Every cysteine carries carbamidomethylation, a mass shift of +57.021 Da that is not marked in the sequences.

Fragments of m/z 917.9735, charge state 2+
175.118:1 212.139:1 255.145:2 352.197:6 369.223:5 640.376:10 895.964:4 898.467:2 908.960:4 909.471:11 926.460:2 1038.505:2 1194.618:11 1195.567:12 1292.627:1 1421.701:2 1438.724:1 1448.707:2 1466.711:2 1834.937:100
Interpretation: IGQQVDREPGDVATPPR 90%
PTMs: none
Molecular formula: C77H127N25O27
Calculated mass: 1833.9333 Da
Precursor mass error: -0.5 ppm
Bonds covered: 5 of 16
Residues the ladder does not order: I1-D6, R7-E8, P9-D11, V12-T14
Fragment assignments:
175.118 → y1
255.145 → y2-NH3
352.197 → y3-NH3
369.223 → y3
640.376 → y6
898.467 → a8
908.960 → precursor-H2O(2+)
909.471 → y9
926.460 → b8
1194.618 → y11
1195.567 → b11
1292.627 → y12-NH3
1438.724 → a14
1448.707 → b14-H2O
1466.711 → b14
1834.937 → precursor

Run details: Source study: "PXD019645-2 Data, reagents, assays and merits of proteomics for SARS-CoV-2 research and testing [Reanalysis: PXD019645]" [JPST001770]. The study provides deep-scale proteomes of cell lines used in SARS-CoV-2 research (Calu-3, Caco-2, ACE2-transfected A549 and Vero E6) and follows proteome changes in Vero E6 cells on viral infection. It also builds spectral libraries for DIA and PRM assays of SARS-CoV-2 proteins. Enzyme used for proteolysis: trypsin. What were the spectra measured on? Orbitrap Fusion Lumos.